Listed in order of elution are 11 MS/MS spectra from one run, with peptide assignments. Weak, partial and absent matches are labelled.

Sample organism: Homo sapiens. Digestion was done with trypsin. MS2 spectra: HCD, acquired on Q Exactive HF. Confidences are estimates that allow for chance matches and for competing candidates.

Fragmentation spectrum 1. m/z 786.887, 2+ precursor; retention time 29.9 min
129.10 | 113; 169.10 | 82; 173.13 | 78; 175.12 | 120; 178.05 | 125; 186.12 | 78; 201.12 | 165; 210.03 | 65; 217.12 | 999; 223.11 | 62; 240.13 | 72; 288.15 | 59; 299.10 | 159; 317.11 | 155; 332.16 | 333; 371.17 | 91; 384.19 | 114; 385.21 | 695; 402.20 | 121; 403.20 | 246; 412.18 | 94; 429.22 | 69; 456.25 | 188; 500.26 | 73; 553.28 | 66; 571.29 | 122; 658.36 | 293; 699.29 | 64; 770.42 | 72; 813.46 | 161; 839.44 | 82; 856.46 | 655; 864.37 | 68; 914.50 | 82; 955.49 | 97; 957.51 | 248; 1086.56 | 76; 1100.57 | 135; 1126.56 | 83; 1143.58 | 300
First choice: GGDSIGETPTPGASK[+43.0058]R (confidence 0.40)
What each peak is:
ion	m/z
y1	175.12
y6	658.36
y8	856.46
y9	957.51
y10	1086.56
y11	1143.58
b4	317.11
y8-NH3	839.44
b4-H2O	299.10
b5-H2O	412.18
b8-H2O	699.29

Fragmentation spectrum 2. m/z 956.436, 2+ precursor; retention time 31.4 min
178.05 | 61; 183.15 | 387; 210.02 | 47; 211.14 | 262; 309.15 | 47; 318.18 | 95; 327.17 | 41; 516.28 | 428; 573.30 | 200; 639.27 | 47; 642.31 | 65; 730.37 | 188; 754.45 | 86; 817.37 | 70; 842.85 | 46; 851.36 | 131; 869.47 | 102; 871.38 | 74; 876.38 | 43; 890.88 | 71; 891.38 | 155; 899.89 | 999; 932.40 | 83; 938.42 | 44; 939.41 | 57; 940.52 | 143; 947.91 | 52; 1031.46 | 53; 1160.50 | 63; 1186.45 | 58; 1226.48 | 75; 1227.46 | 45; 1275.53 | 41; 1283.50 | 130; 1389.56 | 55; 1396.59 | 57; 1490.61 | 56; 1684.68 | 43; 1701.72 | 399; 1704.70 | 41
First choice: LPPNTNDEVDED[+57.0215]PTGNK (confidence 0.40); alternatively LPPNTNDEVDE[+57.0215]DPTGNK (confidence 0.35)
The site of the modification is ambiguous.
What each peak is for the leading candidate:
ion	m/z
y3	318.18
y5	516.28
y7	817.37
y8	932.40
y9	1031.46
y10	1160.50
y11	1275.53
y12	1389.56
y13	1490.61
y15	1701.72
y15++	851.36
y16++	899.89
b2	211.14
b12	1396.59
y15-NH3	1684.68
y15-NH3++	842.85
y16-H2O++	890.88
y16-NH3++	891.38
a2	183.15
parent-NH3++	947.91
int(PPN)	309.15
int(PPNTND)	639.27

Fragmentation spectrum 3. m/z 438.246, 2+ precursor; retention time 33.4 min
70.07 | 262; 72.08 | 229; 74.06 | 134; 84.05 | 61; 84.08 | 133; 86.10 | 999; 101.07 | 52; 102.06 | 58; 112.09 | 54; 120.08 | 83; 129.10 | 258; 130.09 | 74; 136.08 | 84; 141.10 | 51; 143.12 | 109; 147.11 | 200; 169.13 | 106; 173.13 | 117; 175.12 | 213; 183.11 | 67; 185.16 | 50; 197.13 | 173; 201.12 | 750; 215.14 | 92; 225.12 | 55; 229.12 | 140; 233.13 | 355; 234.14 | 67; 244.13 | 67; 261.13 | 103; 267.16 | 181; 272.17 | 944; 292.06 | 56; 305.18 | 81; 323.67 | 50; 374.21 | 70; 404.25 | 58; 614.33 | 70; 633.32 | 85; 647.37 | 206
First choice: unknown

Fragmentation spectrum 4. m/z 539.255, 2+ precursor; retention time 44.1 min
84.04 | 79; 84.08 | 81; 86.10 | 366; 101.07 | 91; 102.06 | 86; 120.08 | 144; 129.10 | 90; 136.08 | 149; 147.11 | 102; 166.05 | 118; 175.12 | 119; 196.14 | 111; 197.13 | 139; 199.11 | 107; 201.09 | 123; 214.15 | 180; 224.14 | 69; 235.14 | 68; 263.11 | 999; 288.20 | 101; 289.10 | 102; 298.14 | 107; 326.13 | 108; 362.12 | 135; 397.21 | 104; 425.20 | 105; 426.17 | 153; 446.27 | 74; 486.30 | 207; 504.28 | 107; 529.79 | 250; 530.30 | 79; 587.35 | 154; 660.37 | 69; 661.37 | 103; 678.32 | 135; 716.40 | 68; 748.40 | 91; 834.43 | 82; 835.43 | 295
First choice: C[+39.9949]FAETPNKK (confidence 0.40)
What each peak is:
ion	m/z
y1	147.11
y4	486.30
y5	587.35
y6	716.40
b3	362.12
y1-H2O	129.10
y4-NH3++	235.14
imm E-H2O	84.04
imm K-NH3	84.08
imm E	102.06
imm F	120.08

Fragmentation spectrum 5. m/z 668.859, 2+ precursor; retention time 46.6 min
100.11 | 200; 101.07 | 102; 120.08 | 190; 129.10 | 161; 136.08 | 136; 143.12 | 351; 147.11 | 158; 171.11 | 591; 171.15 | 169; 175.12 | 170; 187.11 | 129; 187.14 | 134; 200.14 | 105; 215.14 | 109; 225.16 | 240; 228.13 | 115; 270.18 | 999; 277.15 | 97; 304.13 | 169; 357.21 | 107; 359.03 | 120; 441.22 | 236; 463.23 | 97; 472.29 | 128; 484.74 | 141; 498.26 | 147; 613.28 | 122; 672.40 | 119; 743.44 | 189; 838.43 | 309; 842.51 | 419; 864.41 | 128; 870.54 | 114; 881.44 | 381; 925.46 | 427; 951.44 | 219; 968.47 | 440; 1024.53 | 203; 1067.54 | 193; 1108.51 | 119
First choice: GLVVSPK[+43.0058]DYSTK (confidence 0.90)
What each peak is:
ion	m/z
y1	147.11
y4	498.26
y5	613.28
y7	881.44
y7++	441.22
y8	968.47
y8++	484.74
y9	1067.54
b2	171.11
b3	270.18
y1-H2O	129.10
y7-NH3	864.41
y8-NH3	951.44
a2	143.12
int(VS)	187.11
imm Y	136.08

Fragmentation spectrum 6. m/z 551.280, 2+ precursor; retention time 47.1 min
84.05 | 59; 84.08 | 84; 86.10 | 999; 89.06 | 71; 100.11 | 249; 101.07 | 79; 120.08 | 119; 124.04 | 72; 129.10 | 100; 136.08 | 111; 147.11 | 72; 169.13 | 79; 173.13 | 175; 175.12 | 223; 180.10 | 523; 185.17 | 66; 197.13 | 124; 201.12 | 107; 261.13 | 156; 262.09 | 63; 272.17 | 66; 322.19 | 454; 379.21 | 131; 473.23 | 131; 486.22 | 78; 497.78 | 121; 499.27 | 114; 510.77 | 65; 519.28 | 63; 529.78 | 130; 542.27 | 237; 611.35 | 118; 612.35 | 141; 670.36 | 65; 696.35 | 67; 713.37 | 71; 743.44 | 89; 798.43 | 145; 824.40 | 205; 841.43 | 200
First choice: IM[+15.9949]QK[+43.0058]YGFR (confidence 0.90)
What each peak is:
ion	m/z
y1	175.12
y2	322.19
y3	379.21
y4	542.27
y5	713.37
y6	841.43
b2	261.13
y5-NH3	696.35
y6-NH3	824.40
y7-NH3++	486.22
b2-CH4SO	197.13
parent-CH4SO++	519.28
imm Q-NH3	84.05
imm L/I	86.10
imm Q	101.07
imm F	120.08
imm Y	136.08

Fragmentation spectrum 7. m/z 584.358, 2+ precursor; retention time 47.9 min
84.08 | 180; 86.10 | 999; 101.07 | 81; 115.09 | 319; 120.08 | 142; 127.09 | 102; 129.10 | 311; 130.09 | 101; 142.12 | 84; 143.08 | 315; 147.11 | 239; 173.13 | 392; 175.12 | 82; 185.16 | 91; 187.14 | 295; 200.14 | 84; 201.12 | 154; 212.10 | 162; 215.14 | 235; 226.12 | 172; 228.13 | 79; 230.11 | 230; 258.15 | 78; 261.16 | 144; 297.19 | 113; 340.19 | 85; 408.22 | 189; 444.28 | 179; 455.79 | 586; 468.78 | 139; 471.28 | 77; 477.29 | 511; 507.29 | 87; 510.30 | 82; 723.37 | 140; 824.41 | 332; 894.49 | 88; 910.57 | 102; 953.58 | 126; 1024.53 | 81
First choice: ITPQK[+43.0058]LPSLK (confidence 0.25)
What each peak is:
ion	m/z
y1	147.11
y4	444.28
y8	953.58
y8++	477.29
b2	215.14
y1-H2O	129.10
y1-NH3	130.09
y8-NH3++	468.78
a2	187.14
int(PQK[+43.0058]L)	510.30
imm K-NH3	84.08
imm L/I	86.10
imm Q	101.07

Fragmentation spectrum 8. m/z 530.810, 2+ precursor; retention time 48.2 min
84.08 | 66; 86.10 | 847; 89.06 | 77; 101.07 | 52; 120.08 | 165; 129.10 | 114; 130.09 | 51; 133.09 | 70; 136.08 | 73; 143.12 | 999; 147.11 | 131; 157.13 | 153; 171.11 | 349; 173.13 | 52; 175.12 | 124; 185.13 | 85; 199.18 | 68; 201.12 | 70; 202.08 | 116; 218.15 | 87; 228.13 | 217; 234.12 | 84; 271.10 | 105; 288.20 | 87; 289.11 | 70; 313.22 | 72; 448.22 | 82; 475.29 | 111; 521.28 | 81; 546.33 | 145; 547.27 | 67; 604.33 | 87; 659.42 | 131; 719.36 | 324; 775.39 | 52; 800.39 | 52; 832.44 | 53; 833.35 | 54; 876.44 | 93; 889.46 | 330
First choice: SNSLISIK[+43.0058]R (confidence 0.75)
What each peak is:
ion	m/z
y1	175.12
y4	546.33
y5	659.42
b2	202.08
b3	289.11
b3-H2O	271.10
imm L/I	86.10

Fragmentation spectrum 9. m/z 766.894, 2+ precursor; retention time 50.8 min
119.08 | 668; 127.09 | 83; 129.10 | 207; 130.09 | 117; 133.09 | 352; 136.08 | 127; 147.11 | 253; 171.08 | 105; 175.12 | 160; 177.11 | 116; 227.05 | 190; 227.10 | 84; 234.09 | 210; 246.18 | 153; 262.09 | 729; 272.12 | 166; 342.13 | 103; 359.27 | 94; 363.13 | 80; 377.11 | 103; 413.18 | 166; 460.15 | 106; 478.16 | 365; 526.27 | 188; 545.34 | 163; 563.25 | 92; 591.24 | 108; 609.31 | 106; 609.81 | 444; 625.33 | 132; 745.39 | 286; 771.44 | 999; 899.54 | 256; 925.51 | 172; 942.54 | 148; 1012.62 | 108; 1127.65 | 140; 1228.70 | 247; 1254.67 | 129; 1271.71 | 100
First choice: TC[+57.0215]TDIK[+43.0058]PEWLVK (confidence 0.90)
What each peak is:
ion	m/z
y1	147.11
y2	246.18
y3	359.27
y4	545.34
y6	771.44
y7	942.54
y10	1271.71
b2	262.09
b3	363.13
b4	478.16
b5	591.24
y1-H2O	129.10
y1-NH3	130.09
y7-NH3	925.51
y10-NH3	1254.67
b4-H2O	460.15
a2	234.09
a5	563.25
int(PE)	227.10
int(C[+57.0215]TD)	377.11
int(PEW)	413.18
int(PEWL)	526.27
int(PEWLV)	625.33

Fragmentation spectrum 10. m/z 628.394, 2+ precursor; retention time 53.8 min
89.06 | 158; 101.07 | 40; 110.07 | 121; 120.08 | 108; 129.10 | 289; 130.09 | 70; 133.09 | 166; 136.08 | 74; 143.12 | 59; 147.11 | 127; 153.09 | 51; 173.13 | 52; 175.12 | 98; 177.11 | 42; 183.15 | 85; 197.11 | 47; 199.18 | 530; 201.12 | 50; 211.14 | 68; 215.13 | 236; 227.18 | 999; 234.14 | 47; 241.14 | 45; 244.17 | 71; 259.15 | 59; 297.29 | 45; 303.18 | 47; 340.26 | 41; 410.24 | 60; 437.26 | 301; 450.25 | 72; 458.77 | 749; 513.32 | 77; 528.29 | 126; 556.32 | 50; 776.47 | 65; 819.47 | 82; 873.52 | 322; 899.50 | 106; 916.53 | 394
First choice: ILIPPK[+43.0058]GLFSK (confidence 0.85)
What each peak is:
ion	m/z
y1	147.11
y2	234.14
y7	819.47
y7++	410.24
y8	916.53
y8++	458.77
b2	227.18
b3	340.26
y1-H2O	129.10
y1-NH3	130.09
y8-NH3	899.50
y8-NH3++	450.25
a2	199.18
int(IP-CO)	183.15
int(IP)	211.14
imm F	120.08

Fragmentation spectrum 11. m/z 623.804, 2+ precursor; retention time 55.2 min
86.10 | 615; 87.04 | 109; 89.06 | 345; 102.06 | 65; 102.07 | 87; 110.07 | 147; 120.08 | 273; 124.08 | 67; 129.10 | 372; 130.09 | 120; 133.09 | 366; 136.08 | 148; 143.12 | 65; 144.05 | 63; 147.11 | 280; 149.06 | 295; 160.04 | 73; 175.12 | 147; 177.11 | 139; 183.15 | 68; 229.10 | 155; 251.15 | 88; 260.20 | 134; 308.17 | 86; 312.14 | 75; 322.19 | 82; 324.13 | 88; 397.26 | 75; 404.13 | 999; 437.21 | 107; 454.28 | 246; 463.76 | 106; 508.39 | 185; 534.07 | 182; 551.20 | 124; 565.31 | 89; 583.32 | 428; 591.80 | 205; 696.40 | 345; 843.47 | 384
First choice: C[+39.9949]IM[+15.9949]FLEGHLK (confidence 0.75)
What each peak is:
ion	m/z
y1	147.11
y2	260.20
y3	397.26
y4	454.28
y5	583.32
y6	696.40
y7	843.47
b3	404.13
b4	551.20
y1-H2O	129.10
y1-NH3	130.09
y5-H2O	565.31
a2	229.10
parent-CH4SO++	591.80
int(HL)	251.15
int(GHL)	308.17
int(EGH)	324.13
int(LEGH)	437.21
imm L/I	86.10
imm E	102.06
imm H	110.07
imm F	120.08